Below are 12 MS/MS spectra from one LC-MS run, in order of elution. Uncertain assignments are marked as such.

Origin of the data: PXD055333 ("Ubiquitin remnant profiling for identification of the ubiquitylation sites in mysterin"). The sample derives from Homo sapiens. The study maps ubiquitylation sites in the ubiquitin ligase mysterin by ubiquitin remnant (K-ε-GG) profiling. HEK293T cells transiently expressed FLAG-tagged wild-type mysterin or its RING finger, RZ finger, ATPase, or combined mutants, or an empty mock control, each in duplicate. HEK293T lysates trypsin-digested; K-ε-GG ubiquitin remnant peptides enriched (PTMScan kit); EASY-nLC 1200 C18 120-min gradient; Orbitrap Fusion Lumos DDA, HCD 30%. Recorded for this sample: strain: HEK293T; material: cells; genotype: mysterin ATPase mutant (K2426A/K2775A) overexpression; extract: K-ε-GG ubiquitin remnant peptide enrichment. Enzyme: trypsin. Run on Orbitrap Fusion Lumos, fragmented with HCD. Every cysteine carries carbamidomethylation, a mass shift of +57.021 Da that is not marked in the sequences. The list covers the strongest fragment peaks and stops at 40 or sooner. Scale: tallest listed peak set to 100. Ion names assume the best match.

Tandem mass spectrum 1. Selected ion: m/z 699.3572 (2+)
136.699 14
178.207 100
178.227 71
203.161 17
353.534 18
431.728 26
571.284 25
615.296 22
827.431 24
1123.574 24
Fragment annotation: 571.284 (b(5)+), 827.431 (y(7)+)
Peptide: TLNNQFASFIDK [60%]; or other [40%]

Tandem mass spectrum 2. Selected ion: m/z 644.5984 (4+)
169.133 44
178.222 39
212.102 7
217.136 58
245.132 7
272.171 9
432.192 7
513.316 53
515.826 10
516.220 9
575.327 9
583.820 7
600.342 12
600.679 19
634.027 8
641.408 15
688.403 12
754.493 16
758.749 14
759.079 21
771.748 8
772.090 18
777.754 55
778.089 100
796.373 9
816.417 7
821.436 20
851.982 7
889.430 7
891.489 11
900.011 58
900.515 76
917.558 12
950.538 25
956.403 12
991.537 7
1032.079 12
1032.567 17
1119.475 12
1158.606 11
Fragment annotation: 212.102 (internal PN), 217.136 (a(2)+), 245.132 (b(2)+), 432.192 (internal GPNY), 513.316 (y(4)+), 515.826 (y(8)++), 600.342 (y(14)+++), 600.679 (y(14)+++ 13C), 634.027 (y(15)+++), 641.408 (y(5)+), 754.493 (y(6)+), 758.749 (y(18)+++), 759.079 (y(18)+++ 13C), 777.754 (y(19)+++), 778.089 (y(19)+++ 13C), 821.436 (y(20)+++), 900.011 (y(14)++), 900.515 (y(14)++ 13C), 917.558 (y(7)+), 950.538 (y(15)++), 1032.079 (y(16)++)
Peptide: IMGPNYTPGK(gg)KEDLYLKPIQR [50%]; or IMGPNYTPGKK(gg)EDLYLKPIQR [45%]

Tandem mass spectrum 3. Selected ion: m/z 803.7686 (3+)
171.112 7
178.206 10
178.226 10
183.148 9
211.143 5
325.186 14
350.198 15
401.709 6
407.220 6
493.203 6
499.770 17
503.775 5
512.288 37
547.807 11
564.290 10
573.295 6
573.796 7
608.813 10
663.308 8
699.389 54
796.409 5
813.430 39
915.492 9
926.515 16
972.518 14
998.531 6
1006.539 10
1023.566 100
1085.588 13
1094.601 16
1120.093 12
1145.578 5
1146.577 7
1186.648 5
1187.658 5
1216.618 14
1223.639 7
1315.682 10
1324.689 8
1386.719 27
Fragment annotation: 171.112 (b(2)+), 183.148 (internal PL-CO), 211.143 (internal PL), 325.186 (internal PLN), 350.198 (y(5)++), 407.220 (y(6)++), 493.203 (internal PEEH), 503.775 (y(8)-NH3++), 512.288 (y(8)++), 547.807 (y(9)++), 663.308 (b(6)+), 699.389 (y(5)+), 796.409 (y(6)-NH3+), 813.430 (y(6)+), 926.515 (y(7)+), 972.518 (b(9)+), 998.531 (y(17)-NH3++), 1006.539 (y(8)-NH3+), 1023.566 (y(8)+), 1085.588 (b(10)+), 1094.601 (y(9)+), 1120.093 (y(19)++), 1186.648 (b(11)+), 1187.658 (b(11)+ 13C), 1223.639 (y(10)+), 1315.682 (b(12)+), 1324.689 (y(11)+), 1386.719 (b(13)+)
Peptide: VAPEEHPVLLTEAPLNPK(gg)ANR [99%]

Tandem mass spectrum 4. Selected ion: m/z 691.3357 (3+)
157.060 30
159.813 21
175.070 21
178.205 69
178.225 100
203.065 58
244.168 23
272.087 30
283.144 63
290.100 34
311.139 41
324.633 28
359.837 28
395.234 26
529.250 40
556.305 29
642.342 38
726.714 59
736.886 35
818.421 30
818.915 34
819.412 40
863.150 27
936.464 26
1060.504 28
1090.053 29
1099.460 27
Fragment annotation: 175.070 (a(2)+), 203.065 (b(2)+), 272.087 (b(3)-H2O+), 290.100 (b(3)+), 529.250 (y(4)+), 556.305 (y(8)++), 642.342 (y(5)+), 736.886 (y(11)++), 818.421 (y(12)++)
Peptide: SDSFYFVDNK(gg)LIMHNK [90%]

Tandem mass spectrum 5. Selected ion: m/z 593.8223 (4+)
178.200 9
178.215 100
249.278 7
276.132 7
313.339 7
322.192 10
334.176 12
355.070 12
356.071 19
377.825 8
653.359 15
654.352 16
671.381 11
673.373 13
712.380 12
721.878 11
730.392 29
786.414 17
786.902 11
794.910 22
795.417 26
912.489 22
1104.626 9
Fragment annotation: 653.359 (b(6)-H2O+), 654.352 (b(6)-NH3+), 671.381 (b(6)+), 673.373 (y(10)++), 721.878 (y(11)-NH3++), 730.392 (y(11)++), 786.414 (y(12)-NH3++), 794.910 (y(12)++), 795.417 (y(12)++ 13C)
Peptide: QKVDSLLENLEKIEK(gg)EQSK [30%]; or QKVDSLLENLEK(gg)IEKEQSK [25%]; or other [45%]

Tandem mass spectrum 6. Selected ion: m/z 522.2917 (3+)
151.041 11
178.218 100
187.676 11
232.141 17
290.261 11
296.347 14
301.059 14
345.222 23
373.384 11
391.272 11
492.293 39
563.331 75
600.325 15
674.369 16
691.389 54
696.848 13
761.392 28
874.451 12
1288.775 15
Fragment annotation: 232.141 (y(2)+), 345.222 (y(3)+), 492.293 (y(4)+), 563.331 (y(5)+), 674.369 (y(6)-NH3+), 691.389 (y(6)+), 761.392 (b(7)+)
Peptide: GVGK(gg)SAFLQAFLGR [90%]

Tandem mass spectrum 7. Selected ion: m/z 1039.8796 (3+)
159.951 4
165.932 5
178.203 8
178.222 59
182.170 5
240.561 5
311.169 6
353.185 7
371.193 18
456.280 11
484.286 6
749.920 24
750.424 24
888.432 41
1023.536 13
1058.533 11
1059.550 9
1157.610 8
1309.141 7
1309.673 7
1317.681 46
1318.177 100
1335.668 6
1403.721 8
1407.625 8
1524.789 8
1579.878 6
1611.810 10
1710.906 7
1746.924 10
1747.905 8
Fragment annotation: 311.169 (internal PAAA), 353.185 (b(4)-H2O+), 371.193 (b(4)+), 888.432 (y(8)+), 1058.533 (y(10)+), 1157.610 (y(11)+), 1317.681 (y(26)++), 1318.177 (y(26)++ 13C), 1524.789 (y(16)+), 1611.810 (y(17)+), 1710.906 (y(18)+)
Peptide: EALGIPAAASFK(gg)HVSPAGAAVGIPLSEDEAK [90%]

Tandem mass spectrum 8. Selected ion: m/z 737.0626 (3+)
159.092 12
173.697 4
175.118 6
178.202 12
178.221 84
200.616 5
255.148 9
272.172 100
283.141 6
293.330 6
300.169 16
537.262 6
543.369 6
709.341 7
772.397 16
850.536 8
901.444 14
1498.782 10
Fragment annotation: 159.092 (immonium W), 175.118 (y(1)+), 255.148 (y(2)-NH3+), 272.172 (y(2)+), 300.169 (b(2)+), 772.397 (y(7)+), 901.444 (y(8)+), 1498.782 (y(12)+)
Peptide: WLAQLVK(gg)NLQEGQVTDPR [90%]

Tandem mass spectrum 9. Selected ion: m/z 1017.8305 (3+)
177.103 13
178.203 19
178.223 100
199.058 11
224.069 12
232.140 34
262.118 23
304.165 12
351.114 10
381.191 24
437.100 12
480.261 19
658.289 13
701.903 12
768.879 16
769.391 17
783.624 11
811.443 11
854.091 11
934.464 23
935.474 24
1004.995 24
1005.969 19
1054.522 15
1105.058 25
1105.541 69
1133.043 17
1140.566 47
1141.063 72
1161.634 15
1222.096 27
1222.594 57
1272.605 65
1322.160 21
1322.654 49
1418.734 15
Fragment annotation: 177.103 (a(2)+), 232.140 (y(2)+), 262.118 (b(3)+), 304.165 (internal GFV), 768.879 (y(13)++), 1004.995 (y(17)++), 1054.522 (y(18)++), 1105.058 (y(19)++), 1140.566 (y(20)++), 1141.063 (y(20)++ 13C), 1222.096 (y(21)++), 1222.594 (y(21)++ 13C), 1272.605 (y(22)++), 1322.160 (y(23)++), 1322.654 (y(23)++ 13C)
Peptide: GFGFVTYATVEEVDAAMNARPHK(gg)VDGR [90%]

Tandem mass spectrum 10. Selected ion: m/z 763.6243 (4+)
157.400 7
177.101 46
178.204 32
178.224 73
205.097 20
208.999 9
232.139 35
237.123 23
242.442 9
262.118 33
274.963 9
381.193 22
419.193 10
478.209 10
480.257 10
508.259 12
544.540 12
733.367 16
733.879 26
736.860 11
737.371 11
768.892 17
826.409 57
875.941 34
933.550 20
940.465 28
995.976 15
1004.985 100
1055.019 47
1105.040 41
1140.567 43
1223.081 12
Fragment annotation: 177.101 (a(2)+), 205.097 (b(2)+), 232.139 (y(2)+), 262.118 (b(3)+), 480.257 (a(5)+), 508.259 (b(5)+), 733.367 (y(12)++), 768.892 (y(13)++), 826.409 (y(14)++), 875.941 (y(15)++), 940.465 (y(16)++), 995.976 (y(17)-H2O++), 1004.985 (y(17)++), 1105.040 (y(19)++), 1140.567 (y(20)++)
Peptide: GFGFVTYATVEEVDAAMNARPHK(gg)VDGR [90%]

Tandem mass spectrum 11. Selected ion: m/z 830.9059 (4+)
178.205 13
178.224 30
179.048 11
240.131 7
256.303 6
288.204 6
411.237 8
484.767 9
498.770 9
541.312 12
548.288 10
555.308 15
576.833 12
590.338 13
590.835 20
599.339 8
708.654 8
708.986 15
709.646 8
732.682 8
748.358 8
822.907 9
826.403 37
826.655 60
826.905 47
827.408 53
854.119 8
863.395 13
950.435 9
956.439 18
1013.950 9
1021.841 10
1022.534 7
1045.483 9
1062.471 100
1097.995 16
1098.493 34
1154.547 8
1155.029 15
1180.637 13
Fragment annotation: 288.204 (y(2)+), 498.770 (b(7)-NH3++), 548.288 (y(4)+), 555.308 (b(8)-NH3++), 590.338 (b(9)-H2O++), 590.835 (b(9)-NH3++), 599.339 (b(9)++), 708.654 (y(17)+++), 708.986 (y(17)+++ 13C), 748.358 (y(6)+), 826.403 (p-H2O++++), 826.655 (p-NH3++++), 826.905 (p-NH3++++ 13C), 863.395 (y(7)+), 950.435 (y(8)+), 956.439 (y(15)++), 1013.950 (y(16)++), 1021.841 (y(24)+++), 1062.471 (y(17)++), 1097.995 (y(18)++), 1098.493 (y(18)++ 13C), 1154.547 (y(19)++), 1180.637 (b(9)-NH3+)
Peptide: QEK(gg)RPLFLAPDFDRWLDESDAEMELR [90%]

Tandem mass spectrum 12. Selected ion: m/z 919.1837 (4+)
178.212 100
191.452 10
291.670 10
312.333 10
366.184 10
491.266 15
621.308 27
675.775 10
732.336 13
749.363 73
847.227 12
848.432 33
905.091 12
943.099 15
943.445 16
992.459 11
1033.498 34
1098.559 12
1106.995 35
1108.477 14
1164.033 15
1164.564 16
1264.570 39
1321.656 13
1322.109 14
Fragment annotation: 366.184 (y(6)-H2O++), 621.308 (y(5)+), 732.336 (y(6)-NH3+), 749.363 (y(6)+), 848.432 (y(7)+), 992.459 (y(17)++), 1033.498 (y(9)+), 1106.995 (b(18)++), 1264.570 (b(21)++)
Peptide: GLATFCLDK(gg)DALRDEYDDLSDLNAVQMESVR [60%]; or other [40%]